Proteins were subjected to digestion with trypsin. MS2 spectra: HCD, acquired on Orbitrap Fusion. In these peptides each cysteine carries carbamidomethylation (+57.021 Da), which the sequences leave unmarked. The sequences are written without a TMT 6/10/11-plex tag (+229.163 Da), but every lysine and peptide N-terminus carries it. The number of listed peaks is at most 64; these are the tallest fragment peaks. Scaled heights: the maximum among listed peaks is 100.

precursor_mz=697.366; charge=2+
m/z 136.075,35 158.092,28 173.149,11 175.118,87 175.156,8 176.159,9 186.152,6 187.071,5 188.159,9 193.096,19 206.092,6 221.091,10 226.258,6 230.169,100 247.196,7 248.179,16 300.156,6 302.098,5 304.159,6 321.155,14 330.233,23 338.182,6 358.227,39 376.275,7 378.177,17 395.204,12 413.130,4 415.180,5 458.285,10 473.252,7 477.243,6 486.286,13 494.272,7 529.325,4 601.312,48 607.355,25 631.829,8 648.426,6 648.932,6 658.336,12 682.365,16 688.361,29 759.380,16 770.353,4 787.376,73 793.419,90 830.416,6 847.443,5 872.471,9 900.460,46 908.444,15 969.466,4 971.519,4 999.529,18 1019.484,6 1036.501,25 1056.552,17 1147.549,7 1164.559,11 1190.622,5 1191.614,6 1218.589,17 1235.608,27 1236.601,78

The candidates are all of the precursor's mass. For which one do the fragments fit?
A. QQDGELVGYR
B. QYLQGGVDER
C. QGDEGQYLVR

A fits best.

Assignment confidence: almost certain
Ions assigned:
Y immonium: 136.075
y1-NH3: 158.092
y1: 175.118
internal GE: 187.071
internal GY-CO: 193.096
internal GY: 221.091
cleaved tag: 230.169
internal GEL: 300.156
internal DGE: 302.098
y2-NH3: 321.155
a1: 330.233
y2: 338.182
b1: 358.227
y3-NH3: 378.177
y3: 395.204
internal DGEL: 415.180
y4-NH3: 477.243
b2: 486.286
y4: 494.272
b3: 601.312
y5: 607.355
b4: 658.336
precursor-H2O^2+: 688.361
a5: 759.380
b5-NH3: 770.353
b5: 787.376
y7: 793.419
a6: 872.471
b6: 900.460
y8: 908.444
b7: 999.529
y9-NH3: 1019.484
y9: 1036.501
b8: 1056.552